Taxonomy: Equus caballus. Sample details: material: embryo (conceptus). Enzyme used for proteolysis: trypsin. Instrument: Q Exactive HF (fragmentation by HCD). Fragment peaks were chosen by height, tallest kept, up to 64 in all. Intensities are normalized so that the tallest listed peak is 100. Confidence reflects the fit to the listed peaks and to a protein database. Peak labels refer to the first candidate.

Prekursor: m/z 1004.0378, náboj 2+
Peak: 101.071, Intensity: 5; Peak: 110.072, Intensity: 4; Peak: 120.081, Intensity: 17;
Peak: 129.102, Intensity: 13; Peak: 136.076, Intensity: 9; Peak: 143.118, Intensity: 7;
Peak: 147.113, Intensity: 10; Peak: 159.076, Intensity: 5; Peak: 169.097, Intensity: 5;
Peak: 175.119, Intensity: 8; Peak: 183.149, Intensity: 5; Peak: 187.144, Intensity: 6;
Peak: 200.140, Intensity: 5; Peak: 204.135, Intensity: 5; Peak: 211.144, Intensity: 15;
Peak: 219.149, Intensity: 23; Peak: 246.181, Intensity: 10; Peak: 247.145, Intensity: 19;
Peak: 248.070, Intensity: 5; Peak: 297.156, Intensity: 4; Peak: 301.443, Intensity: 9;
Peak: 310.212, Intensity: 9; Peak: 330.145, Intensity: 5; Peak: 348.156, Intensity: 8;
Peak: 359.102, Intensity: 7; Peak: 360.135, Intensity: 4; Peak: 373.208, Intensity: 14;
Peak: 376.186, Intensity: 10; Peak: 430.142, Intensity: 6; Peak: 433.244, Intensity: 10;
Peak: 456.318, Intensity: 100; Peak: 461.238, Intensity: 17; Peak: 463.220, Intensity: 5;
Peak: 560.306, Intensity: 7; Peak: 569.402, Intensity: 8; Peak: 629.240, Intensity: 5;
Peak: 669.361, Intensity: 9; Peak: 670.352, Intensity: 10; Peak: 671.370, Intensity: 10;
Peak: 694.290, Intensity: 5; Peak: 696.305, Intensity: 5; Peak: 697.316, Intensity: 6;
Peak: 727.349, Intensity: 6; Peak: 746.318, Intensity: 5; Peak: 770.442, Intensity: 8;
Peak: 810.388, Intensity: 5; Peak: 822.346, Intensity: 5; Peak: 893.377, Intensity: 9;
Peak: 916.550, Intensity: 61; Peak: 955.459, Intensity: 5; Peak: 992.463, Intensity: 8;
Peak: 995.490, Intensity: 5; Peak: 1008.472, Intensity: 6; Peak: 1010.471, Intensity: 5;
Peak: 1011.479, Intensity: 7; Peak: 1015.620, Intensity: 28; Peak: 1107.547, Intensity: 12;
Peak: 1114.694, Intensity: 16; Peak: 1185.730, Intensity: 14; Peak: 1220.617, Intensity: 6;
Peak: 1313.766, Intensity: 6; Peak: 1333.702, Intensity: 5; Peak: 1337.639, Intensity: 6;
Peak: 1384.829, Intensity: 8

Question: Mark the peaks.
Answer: 101.071 imm Q; 120.081 imm F; 129.102 y1-H2O+; 136.076 imm Y; 147.113 y1+; 183.149 IP-CO internal; 211.144 IP internal; 219.149 a2+; 246.181 y2+; 247.145 b2+; 248.070 SC[+57.0215] internal; 310.212 PLV internal; 330.145 PSY-H2O internal; 348.156 PSY internal; 360.135 C[+57.0215]AQ internal; 376.186 b3+; 456.318 y4+; 461.238 PSYI internal; 463.220 b4+; 569.402 y5+; 694.290 b6+; 822.346 b7+; 893.377 b8+; 916.550 y8+; 992.463 b9+; 1015.620 y9+; 1114.694 y10+; 1185.730 y11+; 1313.766 y12+; 1384.829 y13+

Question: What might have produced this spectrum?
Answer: FVESC[+57.0215]AQAVVPSYIPLVK
Confidence: confident, 99%

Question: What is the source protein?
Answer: Oxygen-dependent coproporphyrinogen-III oxidase, mitochondrial (CPOX, A0A9L0R251), residues 329 to 346.

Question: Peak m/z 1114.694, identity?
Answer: The ion y10+ gives the peak at m/z 1114.694; it corresponds to the last 10 residues (VVPSYIPLVK), charge 1+.